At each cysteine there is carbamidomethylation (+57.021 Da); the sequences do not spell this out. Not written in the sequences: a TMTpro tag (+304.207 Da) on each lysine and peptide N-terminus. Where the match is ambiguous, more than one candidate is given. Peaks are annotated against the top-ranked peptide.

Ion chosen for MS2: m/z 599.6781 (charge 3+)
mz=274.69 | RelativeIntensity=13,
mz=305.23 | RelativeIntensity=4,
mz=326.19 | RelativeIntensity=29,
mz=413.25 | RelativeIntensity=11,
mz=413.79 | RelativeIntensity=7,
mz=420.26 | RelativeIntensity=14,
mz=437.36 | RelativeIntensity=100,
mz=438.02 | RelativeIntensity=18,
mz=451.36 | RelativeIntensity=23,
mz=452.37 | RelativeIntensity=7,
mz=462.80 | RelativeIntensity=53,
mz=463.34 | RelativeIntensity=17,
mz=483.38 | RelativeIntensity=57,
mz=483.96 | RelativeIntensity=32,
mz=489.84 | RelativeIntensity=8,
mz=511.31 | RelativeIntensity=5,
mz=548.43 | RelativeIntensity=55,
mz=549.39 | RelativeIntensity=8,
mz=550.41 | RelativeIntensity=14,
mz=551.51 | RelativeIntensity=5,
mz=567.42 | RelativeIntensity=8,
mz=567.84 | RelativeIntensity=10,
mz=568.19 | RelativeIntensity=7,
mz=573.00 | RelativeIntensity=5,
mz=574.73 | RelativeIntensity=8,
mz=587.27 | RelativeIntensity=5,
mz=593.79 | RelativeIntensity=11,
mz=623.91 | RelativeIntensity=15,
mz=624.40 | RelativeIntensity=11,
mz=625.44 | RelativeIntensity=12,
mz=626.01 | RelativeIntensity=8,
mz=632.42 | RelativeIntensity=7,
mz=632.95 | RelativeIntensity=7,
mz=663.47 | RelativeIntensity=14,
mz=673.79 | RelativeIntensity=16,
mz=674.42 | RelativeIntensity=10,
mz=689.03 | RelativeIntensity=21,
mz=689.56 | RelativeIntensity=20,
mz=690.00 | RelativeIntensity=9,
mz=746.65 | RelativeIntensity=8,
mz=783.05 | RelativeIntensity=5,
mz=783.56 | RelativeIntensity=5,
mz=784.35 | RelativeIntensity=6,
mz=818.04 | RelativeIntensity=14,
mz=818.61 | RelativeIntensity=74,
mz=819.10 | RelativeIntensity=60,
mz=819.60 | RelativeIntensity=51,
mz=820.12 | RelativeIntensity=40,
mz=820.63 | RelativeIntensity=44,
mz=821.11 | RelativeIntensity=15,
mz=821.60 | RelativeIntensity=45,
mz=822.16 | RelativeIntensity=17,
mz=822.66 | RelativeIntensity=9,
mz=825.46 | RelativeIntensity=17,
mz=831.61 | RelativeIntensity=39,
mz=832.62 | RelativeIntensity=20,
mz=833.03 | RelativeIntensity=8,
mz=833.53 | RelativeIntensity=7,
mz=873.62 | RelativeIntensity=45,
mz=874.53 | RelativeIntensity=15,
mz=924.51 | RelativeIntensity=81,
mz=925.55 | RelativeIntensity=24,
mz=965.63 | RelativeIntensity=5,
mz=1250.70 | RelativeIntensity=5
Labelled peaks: 451.36: y(1); 548.43: y(2); 274.69: y(2) 2+; 663.47: y(3); 873.62: y(5); 437.36: y(5) 2+; 825.46: b(4); 413.25: b(4) 2+; 924.51: b(5); 462.80: b(5) 2+; 511.31: b(6) 2+; 567.84: b(7) 2+; 625.44: b(8) 2+; 673.79: b(9) 2+; 593.79: precursor-H2O 3+; 452.37: y(1) 13C; 549.39: y(2) 13C; 874.53: y(5) 13C; 925.55: b(5) 13C
Proposed peptide: NFQMVPLDPK 99%
Monoisotopic mass: 1796.0152 Da | Error: -1.5 ppm | Bonds covered: 6 of 9 | Protein match: Thrombospondin-2 (THBS2, P35442) | Residues: 961-970 | Organism: Homo sapiens | Order taken from the database: N1-M4

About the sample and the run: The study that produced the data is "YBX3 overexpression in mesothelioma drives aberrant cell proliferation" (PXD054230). This one is from Homo sapiens. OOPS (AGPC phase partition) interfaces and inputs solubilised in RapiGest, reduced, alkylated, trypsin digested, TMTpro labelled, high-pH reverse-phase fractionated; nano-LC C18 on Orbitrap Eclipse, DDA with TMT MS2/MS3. Enzyme used for proteolysis: trypsin. Spectra were acquired by CID fragmentation. The fragment scans are low resolution (about ±0.5 m/z).